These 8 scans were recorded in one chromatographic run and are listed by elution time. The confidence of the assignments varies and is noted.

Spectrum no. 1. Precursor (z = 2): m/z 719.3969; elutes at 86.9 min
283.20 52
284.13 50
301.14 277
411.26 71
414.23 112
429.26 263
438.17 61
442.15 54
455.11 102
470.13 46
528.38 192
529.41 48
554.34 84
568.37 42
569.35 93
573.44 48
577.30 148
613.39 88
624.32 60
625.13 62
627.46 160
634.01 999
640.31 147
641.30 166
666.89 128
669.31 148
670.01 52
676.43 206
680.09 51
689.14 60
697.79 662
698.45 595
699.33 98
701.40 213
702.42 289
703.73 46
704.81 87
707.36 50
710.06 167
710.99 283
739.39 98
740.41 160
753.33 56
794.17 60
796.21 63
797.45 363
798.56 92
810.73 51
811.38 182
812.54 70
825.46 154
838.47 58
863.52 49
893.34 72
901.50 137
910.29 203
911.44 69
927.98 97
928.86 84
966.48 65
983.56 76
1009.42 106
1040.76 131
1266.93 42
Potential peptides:
- [Carbamyl]-GAPEGWVAVVKPGK: 0.90
Fragment matches:
283.20 52 y_3-H2O
284.13 50 unknown
301.14 277 y_3
411.26 71 y_4-H2O
414.23 112 unknown
429.26 263 y_4
438.17 61 b_5-NH3
442.15 54 unknown
455.11 102 b_5
470.13 46 unknown
528.38 192 y_5
529.41 48 y_5 13C
554.34 84 unknown
568.37 42 unknown
569.35 93 b_11++
573.44 48 unknown
577.30 148 unknown
613.39 88 unknown
624.32 60 unknown
625.13 62 unknown
627.46 160 y_6
634.01 999 y_12++
640.31 147 unknown
641.30 166 b_6
666.89 128 unknown
669.31 148 y_13++
670.01 52 unknown
676.43 206 unknown
680.09 51 unknown
689.14 60 unknown
697.79 662 unknown
698.45 595 y_7
699.33 98 y_7 13C
701.40 213 unknown
702.42 289 unknown
703.73 46 unknown
704.81 87 unknown
707.36 50 unknown
710.06 167 unknown
710.99 283 unknown
739.39 98 unknown
740.41 160 b_7
753.33 56 unknown
794.17 60 unknown
796.21 63 unknown
797.45 363 y_8
798.56 92 y_8 13C
810.73 51 unknown
811.38 182 b_8
812.54 70 b_8 13C
825.46 154 unknown
838.47 58 unknown
863.52 49 unknown
893.34 72 unknown
901.50 137 unknown
910.29 203 unknown
911.44 69 unknown
927.98 97 unknown
928.86 84 unknown
966.48 65 y_9-NH3
983.56 76 y_9
1009.42 106 b_10
1040.76 131 y_10
1266.93 42 unknown

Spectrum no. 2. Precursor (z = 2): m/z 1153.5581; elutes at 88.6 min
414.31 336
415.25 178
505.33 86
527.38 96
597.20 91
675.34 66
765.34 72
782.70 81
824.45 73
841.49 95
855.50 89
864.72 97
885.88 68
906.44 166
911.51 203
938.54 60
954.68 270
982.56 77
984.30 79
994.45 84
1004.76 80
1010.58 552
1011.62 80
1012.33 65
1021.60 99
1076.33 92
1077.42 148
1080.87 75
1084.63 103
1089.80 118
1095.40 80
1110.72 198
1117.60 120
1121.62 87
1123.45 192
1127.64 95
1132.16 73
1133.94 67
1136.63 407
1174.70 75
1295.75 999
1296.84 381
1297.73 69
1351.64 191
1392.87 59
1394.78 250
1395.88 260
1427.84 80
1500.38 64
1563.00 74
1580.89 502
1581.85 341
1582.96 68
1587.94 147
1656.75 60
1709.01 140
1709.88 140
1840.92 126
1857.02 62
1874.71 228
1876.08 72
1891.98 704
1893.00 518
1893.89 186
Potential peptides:
- TSYNMKGEVPEDYYTIPLGK with an M+1 precursor: 0.90
Fragment matches:
414.31 336 y_4
415.25 178 unknown
505.33 86 unknown
527.38 96 y_5
597.20 91 b_5
675.34 66 unknown
765.34 72 b_7-NH3
782.70 81 unknown
824.45 73 unknown
841.49 95 unknown
855.50 89 unknown
864.72 97 unknown
885.88 68 unknown
906.44 166 unknown
911.51 203 b_8
938.54 60 unknown
954.68 270 y_8
982.56 77 a_9
984.30 79 unknown
994.45 84 unknown
1004.76 80 unknown
1010.58 552 b_9
1011.62 80 b_9 13C
1012.33 65 unknown
1021.60 99 unknown
1076.33 92 unknown
1077.42 148 unknown
1080.87 75 unknown
1084.63 103 unknown
1089.80 118 unknown
1095.40 80 unknown
1110.72 198 unknown
1117.60 120 unknown
1121.62 87 unknown
1123.45 192 unknown
1127.64 95 unknown
1132.16 73 unknown
1133.94 67 unknown
1136.63 407 unknown
1174.70 75 unknown
1295.75 999 y_11
1296.84 381 y_11 13C
1297.73 69 unknown
1351.64 191 b_12
1392.87 59 unknown
1394.78 250 y_12
1395.88 260 y_12 13C
1427.84 80 unknown
1500.38 64 unknown
1563.00 74 y_14-H2O
1580.89 502 y_14
1581.85 341 y_14 13C
1582.96 68 unknown
1587.94 147 unknown
1656.75 60 unknown
1709.01 140 y_15
1709.88 140 y_15 13C
1840.92 126 unknown
1857.02 62 unknown
1874.71 228 unknown
1876.08 72 unknown
1891.98 704 b_16
1893.00 518 b_16 13C
1893.89 186 unknown

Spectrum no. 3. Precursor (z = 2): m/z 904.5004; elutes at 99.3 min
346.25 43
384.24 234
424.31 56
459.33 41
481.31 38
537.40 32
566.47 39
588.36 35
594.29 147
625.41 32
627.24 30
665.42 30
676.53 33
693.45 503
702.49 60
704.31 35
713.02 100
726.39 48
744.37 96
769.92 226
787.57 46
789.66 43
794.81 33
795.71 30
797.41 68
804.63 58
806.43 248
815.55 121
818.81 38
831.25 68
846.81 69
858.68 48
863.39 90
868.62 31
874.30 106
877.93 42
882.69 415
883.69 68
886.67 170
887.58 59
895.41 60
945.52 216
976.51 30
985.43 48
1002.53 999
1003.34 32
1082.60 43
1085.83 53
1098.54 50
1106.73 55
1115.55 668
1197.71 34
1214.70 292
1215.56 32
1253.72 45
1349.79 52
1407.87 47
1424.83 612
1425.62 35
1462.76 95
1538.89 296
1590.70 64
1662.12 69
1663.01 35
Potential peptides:
- [Carbamidomethyl]-VLNPIVIGNENEIQAK: 0.75
- none of these: 0.25
Fragment matches:
346.25 43 y_3
384.24 234 b_3
424.31 56 unknown
459.33 41 y_4
481.31 38 b_4
537.40 32 unknown
566.47 39 a_5
588.36 35 y_5
594.29 147 b_5
625.41 32 unknown
627.24 30 unknown
665.42 30 a_6
676.53 33 b_6-NH3
693.45 503 b_6
702.49 60 y_6
704.31 35 unknown
713.02 100 y_13++
726.39 48 unknown
744.37 96 unknown
769.92 226 y_14++
787.57 46 unknown
789.66 43 unknown
794.81 33 unknown
795.71 30 unknown
797.41 68 unknown
804.63 58 unknown
806.43 248 b_7
815.55 121 unknown
818.81 38 unknown
831.25 68 unknown
846.81 69 unknown
858.68 48 unknown
863.39 90 b_8
868.62 31 unknown
874.30 106 unknown
877.93 42 unknown
882.69 415 unknown
883.69 68 unknown
886.67 170 unknown
887.58 59 unknown
895.41 60 unknown
945.52 216 y_8
976.51 30 unknown
985.43 48 y_9-NH3
1002.53 999 y_9
1003.34 32 y_9 13C
1082.60 43 unknown
1085.83 53 unknown
1098.54 50 y_10-NH3
1106.73 55 b_10
1115.55 668 y_10
1197.71 34 y_11-NH3
1214.70 292 y_11
1215.56 32 y_11 13C
1253.72 45 unknown
1349.79 52 b_12
1407.87 47 unknown
1424.83 612 y_13
1425.62 35 unknown
1462.76 95 b_13
1538.89 296 y_14
1590.70 64 unknown
1662.12 69 unknown
1663.01 35 unknown

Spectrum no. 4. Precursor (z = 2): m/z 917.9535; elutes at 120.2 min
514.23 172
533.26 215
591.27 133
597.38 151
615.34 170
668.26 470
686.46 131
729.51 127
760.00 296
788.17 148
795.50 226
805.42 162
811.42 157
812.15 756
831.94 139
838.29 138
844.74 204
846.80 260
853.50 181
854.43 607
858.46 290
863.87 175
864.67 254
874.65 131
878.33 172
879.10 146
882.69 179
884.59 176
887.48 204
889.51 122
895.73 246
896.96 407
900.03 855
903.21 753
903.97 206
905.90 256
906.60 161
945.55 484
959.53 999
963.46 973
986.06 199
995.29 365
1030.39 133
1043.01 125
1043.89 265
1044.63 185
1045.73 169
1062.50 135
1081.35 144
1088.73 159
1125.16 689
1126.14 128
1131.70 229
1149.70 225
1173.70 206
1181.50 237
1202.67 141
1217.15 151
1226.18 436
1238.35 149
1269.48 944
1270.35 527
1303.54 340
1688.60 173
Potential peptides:
- [Carbamyl]-EELVTASVGTTLDEAEK: 0.90
Fragment matches:
514.23 172 b_4
533.26 215 unknown
591.27 133 y_5
597.38 151 b_5-H2O
615.34 170 b_5
668.26 470 b_6-H2O
686.46 131 b_6
729.51 127 unknown
760.00 296 unknown
788.17 148 unknown
795.50 226 unknown
805.42 162 y_7
811.42 157 unknown
812.15 756 unknown
831.94 139 y_16++
838.29 138 unknown
844.74 204 unknown
846.80 260 unknown
853.50 181 unknown
854.43 607 b_8-H2O
858.46 290 unknown
863.87 175 unknown
864.67 254 unknown
874.65 131 unknown
878.33 172 unknown
879.10 146 unknown
882.69 179 unknown
884.59 176 unknown
887.48 204 unknown
889.51 122 y_8-NH3
895.73 246 unknown
896.96 407 unknown
900.03 855 unknown
903.21 753 unknown
903.97 206 unknown
905.90 256 unknown
906.60 161 y_8
945.55 484 unknown
959.53 999 unknown
963.46 973 y_9
986.06 199 unknown
995.29 365 unknown
1030.39 133 b_10
1043.01 125 unknown
1043.89 265 unknown
1044.63 185 unknown
1045.73 169 unknown
1062.50 135 y_10
1081.35 144 unknown
1088.73 159 unknown
1125.16 689 unknown
1126.14 128 unknown
1131.70 229 b_11
1149.70 225 y_11
1173.70 206 unknown
1181.50 237 unknown
1202.67 141 y_12-H2O
1217.15 151 unknown
1226.18 436 unknown
1238.35 149 unknown
1269.48 944 unknown
1270.35 527 unknown
1303.54 340 unknown
1688.60 173 b_16

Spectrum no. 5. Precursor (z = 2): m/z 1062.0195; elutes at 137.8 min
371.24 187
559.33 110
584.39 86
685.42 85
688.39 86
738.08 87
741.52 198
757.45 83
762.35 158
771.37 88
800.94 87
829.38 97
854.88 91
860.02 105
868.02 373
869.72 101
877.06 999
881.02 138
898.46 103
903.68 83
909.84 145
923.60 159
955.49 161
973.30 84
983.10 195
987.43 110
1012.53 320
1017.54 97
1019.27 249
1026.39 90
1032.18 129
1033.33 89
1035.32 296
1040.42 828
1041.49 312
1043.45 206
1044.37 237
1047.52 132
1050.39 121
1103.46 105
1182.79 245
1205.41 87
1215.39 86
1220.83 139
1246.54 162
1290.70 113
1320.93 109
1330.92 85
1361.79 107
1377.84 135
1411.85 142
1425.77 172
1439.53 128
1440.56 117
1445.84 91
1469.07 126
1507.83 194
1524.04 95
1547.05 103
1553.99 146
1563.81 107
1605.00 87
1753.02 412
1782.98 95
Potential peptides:
- [Carbamyl]-DLVPSEGSIGISYGWTGDVK: 0.40
- none of these: 0.60
Fragment matches:
371.24 187 b_3
559.33 110 unknown
584.39 86 unknown
685.42 85 unknown
688.39 86 y_6-NH3
738.08 87 unknown
741.52 198 b_7
757.45 83 unknown
762.35 158 y_7
771.37 88 unknown
800.94 87 unknown
829.38 97 unknown
854.88 91 unknown
860.02 105 unknown
868.02 373 y_17-H2O++
869.72 101 unknown
877.06 999 y_17++
881.02 138 unknown
898.46 103 unknown
903.68 83 unknown
909.84 145 unknown
923.60 159 b_9-H2O
955.49 161 unknown
973.30 84 unknown
983.10 195 y_19++
987.43 110 unknown
1012.53 320 y_9
1017.54 97 unknown
1019.27 249 unknown
1026.39 90 unknown
1032.18 129 unknown
1033.33 89 unknown
1035.32 296 unknown
1040.42 828 unknown
1041.49 312 unknown
1043.45 206 unknown
1044.37 237 unknown
1047.52 132 unknown
1050.39 121 unknown
1103.46 105 unknown
1182.79 245 y_11
1205.41 87 unknown
1215.39 86 unknown
1220.83 139 unknown
1246.54 162 unknown
1290.70 113 unknown
1320.93 109 unknown
1330.92 85 unknown
1361.79 107 b_13
1377.84 135 unknown
1411.85 142 unknown
1425.77 172 unknown
1439.53 128 unknown
1440.56 117 unknown
1445.84 91 unknown
1469.07 126 unknown
1507.83 194 unknown
1524.04 95 unknown
1547.05 103 unknown
1553.99 146 unknown
1563.81 107 unknown
1605.00 87 b_15
1753.02 412 y_17
1782.98 95 unknown

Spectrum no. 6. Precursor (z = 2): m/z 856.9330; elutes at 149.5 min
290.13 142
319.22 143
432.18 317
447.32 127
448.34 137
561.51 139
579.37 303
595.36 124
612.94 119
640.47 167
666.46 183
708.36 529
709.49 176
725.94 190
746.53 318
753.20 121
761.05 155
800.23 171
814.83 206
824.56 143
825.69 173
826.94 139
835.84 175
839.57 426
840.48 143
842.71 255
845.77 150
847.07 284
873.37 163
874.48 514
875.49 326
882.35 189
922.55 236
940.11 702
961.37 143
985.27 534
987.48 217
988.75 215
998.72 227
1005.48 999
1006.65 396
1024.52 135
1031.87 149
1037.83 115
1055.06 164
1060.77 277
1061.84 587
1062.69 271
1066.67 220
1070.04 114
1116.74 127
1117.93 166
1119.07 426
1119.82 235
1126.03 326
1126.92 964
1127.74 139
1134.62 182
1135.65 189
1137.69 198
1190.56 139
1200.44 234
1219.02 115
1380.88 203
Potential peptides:
- [Carbamyl]-FQLFEMPSETVLTK: 0.40
- none of these: 0.60
Fragment matches:
290.13 142 unknown
319.22 143 b_2
432.18 317 b_3
447.32 127 unknown
448.34 137 unknown
561.51 139 y_5
579.37 303 b_4
595.36 124 unknown
612.94 119 unknown
640.47 167 unknown
666.46 183 unknown
708.36 529 b_5
709.49 176 b_5 13C
725.94 190 unknown
746.53 318 unknown
753.20 121 unknown
761.05 155 unknown
800.23 171 unknown
814.83 206 unknown
824.56 143 unknown
825.69 173 unknown
826.94 139 unknown
835.84 175 unknown
839.57 426 b_6
840.48 143 b_6 13C
842.71 255 unknown
845.77 150 unknown
847.07 284 unknown
873.37 163 unknown
874.48 514 y_8
875.49 326 y_8 13C
882.35 189 unknown
922.55 236 unknown
940.11 702 unknown
961.37 143 unknown
985.27 534 unknown
987.48 217 y_9-H2O
988.75 215 unknown
998.72 227 unknown
1005.48 999 y_9
1006.65 396 y_9 13C
1024.52 135 unknown
1031.87 149 unknown
1037.83 115 unknown
1055.06 164 unknown
1060.77 277 unknown
1061.84 587 unknown
1062.69 271 unknown
1066.67 220 unknown
1070.04 114 unknown
1116.74 127 unknown
1117.93 166 unknown
1119.07 426 unknown
1119.82 235 unknown
1126.03 326 unknown
1126.92 964 unknown
1127.74 139 unknown
1134.62 182 y_10
1135.65 189 unknown
1137.69 198 unknown
1190.56 139 unknown
1200.44 234 unknown
1219.02 115 unknown
1380.88 203 unknown

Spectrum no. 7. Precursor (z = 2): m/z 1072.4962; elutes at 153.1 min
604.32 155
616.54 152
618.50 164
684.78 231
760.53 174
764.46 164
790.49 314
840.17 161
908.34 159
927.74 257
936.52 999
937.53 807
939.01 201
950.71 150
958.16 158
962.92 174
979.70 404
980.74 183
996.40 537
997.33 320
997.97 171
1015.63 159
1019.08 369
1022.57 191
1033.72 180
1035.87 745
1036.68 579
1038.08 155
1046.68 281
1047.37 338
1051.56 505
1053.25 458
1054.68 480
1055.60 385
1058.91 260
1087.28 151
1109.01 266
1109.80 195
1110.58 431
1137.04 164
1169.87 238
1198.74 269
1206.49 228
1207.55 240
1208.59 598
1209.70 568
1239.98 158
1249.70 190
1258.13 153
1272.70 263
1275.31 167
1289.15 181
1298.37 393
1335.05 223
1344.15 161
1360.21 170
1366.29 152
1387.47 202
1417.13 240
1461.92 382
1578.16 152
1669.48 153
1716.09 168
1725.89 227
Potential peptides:
- [Carbamyl]-TFAC[Carbamidomethyl]DWDGIVPDMYILGK: 0.30
- none of these: 0.70
Fragment matches:
604.32 155 unknown
616.54 152 unknown
618.50 164 unknown
684.78 231 unknown
760.53 174 unknown
764.46 164 unknown
790.49 314 unknown
840.17 161 unknown
908.34 159 unknown
927.74 257 unknown
936.52 999 y_8
937.53 807 unknown
939.01 201 unknown
950.71 150 unknown
958.16 158 unknown
962.92 174 unknown
979.70 404 unknown
980.74 183 unknown
996.40 537 b_8
997.33 320 b_8 13C
997.97 171 unknown
1015.63 159 unknown
1019.08 369 unknown
1022.57 191 unknown
1033.72 180 unknown
1035.87 745 unknown
1036.68 579 unknown
1038.08 155 unknown
1046.68 281 unknown
1047.37 338 unknown
1051.56 505 unknown
1053.25 458 unknown
1054.68 480 unknown
1055.60 385 unknown
1058.91 260 unknown
1087.28 151 unknown
1109.01 266 unknown
1109.80 195 unknown
1110.58 431 unknown
1137.04 164 unknown
1169.87 238 unknown
1198.74 269 unknown
1206.49 228 unknown
1207.55 240 unknown
1208.59 598 b_10
1209.70 568 b_10 13C
1239.98 158 unknown
1249.70 190 unknown
1258.13 153 unknown
1272.70 263 unknown
1275.31 167 unknown
1289.15 181 unknown
1298.37 393 unknown
1335.05 223 unknown
1344.15 161 unknown
1360.21 170 unknown
1366.29 152 unknown
1387.47 202 unknown
1417.13 240 unknown
1461.92 382 unknown
1578.16 152 unknown
1669.48 153 unknown
1716.09 168 unknown
1725.89 227 unknown

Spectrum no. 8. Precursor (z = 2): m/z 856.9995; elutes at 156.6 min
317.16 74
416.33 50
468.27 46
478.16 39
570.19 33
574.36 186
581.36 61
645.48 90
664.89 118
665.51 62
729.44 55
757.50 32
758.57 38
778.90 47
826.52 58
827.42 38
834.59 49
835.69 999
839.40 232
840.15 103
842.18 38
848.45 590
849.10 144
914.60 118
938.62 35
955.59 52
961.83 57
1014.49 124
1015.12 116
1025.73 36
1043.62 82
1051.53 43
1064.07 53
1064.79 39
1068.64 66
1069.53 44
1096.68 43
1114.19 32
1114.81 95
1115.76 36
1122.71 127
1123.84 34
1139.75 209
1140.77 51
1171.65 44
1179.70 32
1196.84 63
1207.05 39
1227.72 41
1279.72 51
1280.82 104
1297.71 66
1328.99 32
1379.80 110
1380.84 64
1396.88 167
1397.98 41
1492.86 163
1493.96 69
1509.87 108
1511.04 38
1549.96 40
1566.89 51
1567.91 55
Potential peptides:
- [Carbamyl]-LVETLAERIAGTVLGK: 0.90
Fragment matches:
317.16 74 y_3
416.33 50 y_4
468.27 46 b_4-H2O
478.16 39 unknown
570.19 33 unknown
574.36 186 y_6
581.36 61 b_5-H2O
645.48 90 y_7
664.89 118 y_13++
665.51 62 unknown
729.44 55 y_14++
757.50 32 unknown
758.57 38 y_8
778.90 47 y_15++
826.52 58 unknown
827.42 38 unknown
834.59 49 unknown
835.69 999 unknown
839.40 232 unknown
840.15 103 unknown
842.18 38 unknown
848.45 590 precursor-H2O++
849.10 144 unknown
914.60 118 y_9
938.62 35 b_8-NH3
955.59 52 b_8
961.83 57 unknown
1014.49 124 unknown
1015.12 116 unknown
1025.73 36 y_10-H2O
1043.62 82 y_10
1051.53 43 b_9-NH3
1064.07 53 unknown
1064.79 39 unknown
1068.64 66 b_9
1069.53 44 b_9 13C
1096.68 43 y_11-H2O
1114.19 32 unknown
1114.81 95 y_11
1115.76 36 y_11 13C
1122.71 127 b_10-NH3
1123.84 34 b_10-NH3 13C
1139.75 209 b_10
1140.77 51 b_10 13C
1171.65 44 unknown
1179.70 32 b_11-NH3
1196.84 63 unknown
1207.05 39 unknown
1227.72 41 y_12
1279.72 51 b_12-H2O
1280.82 104 b_12-NH3
1297.71 66 b_12
1328.99 32 unknown
1379.80 110 b_13-NH3
1380.84 64 b_13-NH3 13C
1396.88 167 b_13
1397.98 41 b_13 13C
1492.86 163 b_14-NH3
1493.96 69 b_14-NH3 13C
1509.87 108 b_14
1511.04 38 b_14 13C
1549.96 40 b_15-NH3
1566.89 51 b_15
1567.91 55 b_15 13C

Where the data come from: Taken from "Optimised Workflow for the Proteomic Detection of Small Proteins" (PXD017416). The origin of the sample is Bacillus subtilis subsp. subtilis str. 168. The sample: strain: 168 trp+; material: cells; extract: Lys-C digest; method: LTQ Orbitrap Elite, CID. The peptide ions were fragmented by CID. Expect fragment mass errors of up to 0.5 m/z.